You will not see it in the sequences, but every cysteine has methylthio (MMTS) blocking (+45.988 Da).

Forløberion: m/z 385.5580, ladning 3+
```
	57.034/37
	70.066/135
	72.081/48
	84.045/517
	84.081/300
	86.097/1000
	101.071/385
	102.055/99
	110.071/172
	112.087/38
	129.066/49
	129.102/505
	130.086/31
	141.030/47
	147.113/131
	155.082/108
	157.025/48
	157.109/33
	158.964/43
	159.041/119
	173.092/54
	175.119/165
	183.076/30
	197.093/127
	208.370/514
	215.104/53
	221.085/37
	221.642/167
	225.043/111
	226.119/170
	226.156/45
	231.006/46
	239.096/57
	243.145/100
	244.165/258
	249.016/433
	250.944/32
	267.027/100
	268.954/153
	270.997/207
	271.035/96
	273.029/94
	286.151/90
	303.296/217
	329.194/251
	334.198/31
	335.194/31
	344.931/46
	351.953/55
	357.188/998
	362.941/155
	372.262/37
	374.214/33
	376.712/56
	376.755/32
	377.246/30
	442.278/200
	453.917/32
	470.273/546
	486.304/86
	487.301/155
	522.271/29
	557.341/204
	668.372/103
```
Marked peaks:
y1 +K: 147.113
y2 +P: 244.165
y3 +K: 372.262
y4 +N: 486.304
y5 +A: 557.341
b2 +RE: 286.151
b3 +A: 357.188
b4 +I: 470.273
y1-H2O: 129.102
y1-NH3: 130.086
y2-H2O: 226.156
y6-NH3: 668.372
a3: 329.194
a4: 442.278
imm(P): 70.066
imm(E-H2O): 84.045
imm(K-NH3): 84.081
imm(L/I): 86.097
imm(Q): 101.071
imm(E): 102.055
imm(R-NH3): 112.087
Best match: REAIQANKPK, 99%
PTMs: none | Precursor error: -4.0 ppm | Intensity explained: 58% | Species: Mus musculus

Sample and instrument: Sample origin: Mus musculus. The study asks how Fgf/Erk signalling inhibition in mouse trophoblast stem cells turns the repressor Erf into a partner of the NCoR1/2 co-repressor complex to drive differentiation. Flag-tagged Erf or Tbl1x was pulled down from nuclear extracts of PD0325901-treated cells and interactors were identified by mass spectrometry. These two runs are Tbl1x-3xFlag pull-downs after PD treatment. Experimental condition: strain: TSGFP trophoblast stem cell line; material: trophoblast stem cells; genotype: Tbl1x-3xFlag overexpression; treatment: PD0325901; dose: 3 µM; extract: anti-FLAG co-immunoprecipitation of nuclear extract, on-bead digest; method: Q Exactive HF. enzyme=trypsin. The experiment used HCD for fragmentation.